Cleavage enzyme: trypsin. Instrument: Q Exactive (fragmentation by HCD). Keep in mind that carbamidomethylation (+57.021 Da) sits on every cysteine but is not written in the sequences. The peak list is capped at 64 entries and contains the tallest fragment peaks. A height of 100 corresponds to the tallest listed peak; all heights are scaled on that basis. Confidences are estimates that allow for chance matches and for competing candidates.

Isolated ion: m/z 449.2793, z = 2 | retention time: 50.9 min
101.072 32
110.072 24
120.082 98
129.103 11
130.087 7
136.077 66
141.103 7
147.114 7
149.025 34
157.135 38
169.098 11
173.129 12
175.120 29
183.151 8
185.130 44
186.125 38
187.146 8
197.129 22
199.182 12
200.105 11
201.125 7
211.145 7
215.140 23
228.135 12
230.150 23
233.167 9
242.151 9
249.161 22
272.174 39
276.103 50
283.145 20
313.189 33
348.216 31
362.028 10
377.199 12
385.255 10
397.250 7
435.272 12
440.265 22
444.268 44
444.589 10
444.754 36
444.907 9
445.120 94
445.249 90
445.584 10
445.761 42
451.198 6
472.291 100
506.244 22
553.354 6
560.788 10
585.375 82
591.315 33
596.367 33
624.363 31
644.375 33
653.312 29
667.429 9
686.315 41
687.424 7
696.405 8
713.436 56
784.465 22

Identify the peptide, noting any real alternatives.
LAQISLPR, 0.99

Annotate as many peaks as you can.
imm Q 101.07
a2 157.14
y1 175.12
b2 185.13
y4-NH3++ 228.14
y2 272.17
b3 313.19
y6-H2O++ 348.22
y3 385.26
y4 472.29
y5 585.38
y6-NH3 696.41
y6 713.44
y7 784.47

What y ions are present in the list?
y1, y2, y3, y4, y5, y6 and y7.